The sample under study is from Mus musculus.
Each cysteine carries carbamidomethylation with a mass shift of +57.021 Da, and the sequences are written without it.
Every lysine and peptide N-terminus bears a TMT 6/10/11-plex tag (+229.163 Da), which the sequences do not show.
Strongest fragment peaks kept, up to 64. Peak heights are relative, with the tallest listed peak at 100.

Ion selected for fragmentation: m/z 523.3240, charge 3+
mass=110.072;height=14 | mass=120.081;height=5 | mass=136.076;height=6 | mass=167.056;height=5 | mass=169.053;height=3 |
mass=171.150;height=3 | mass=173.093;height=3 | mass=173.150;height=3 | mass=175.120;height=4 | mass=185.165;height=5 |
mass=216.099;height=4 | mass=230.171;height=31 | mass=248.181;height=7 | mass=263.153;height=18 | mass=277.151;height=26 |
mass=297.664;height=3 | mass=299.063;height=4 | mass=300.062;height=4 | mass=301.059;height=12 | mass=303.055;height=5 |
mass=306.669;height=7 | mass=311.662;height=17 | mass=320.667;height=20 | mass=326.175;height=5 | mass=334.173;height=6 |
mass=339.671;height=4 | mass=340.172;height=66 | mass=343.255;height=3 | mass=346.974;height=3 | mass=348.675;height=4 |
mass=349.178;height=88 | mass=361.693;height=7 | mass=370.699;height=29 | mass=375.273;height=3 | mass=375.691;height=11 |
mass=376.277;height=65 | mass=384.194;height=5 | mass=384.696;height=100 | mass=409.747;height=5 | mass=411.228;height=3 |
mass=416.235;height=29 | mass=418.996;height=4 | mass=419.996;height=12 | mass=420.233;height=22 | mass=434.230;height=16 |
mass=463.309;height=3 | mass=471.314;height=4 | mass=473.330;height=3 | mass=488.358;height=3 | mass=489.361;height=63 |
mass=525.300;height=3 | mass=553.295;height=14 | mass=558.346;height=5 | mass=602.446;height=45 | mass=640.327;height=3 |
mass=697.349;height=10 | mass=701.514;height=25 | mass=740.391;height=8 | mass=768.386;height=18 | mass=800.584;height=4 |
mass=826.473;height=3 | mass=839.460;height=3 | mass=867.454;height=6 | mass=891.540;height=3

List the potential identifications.
AN(+0.98)HSGAVVLLK
Conf.: confident

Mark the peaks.
110.072 is H immonium, 216.099 is internal-SGA, 230.171 is tag ion, 277.151 is b3^2+, 311.662 is b4-H2O^2+, 320.667 is b4^2+, 340.172 is b5-H2O^2+, 349.178 is b5^2+, 375.691 is b6-H2O^2+, 376.277 is y1, 384.696 is b6^2+, 416.235 is b2, 434.230 is b7^2+, 489.361 is y2, 525.300 is a3, 553.295 is b3, 602.446 is y3, 640.327 is b4, 697.349 is b5, 701.514 is y4, 740.391 is a6, 768.386 is b6, 800.584 is y5, 839.460 is a7, 867.454 is b7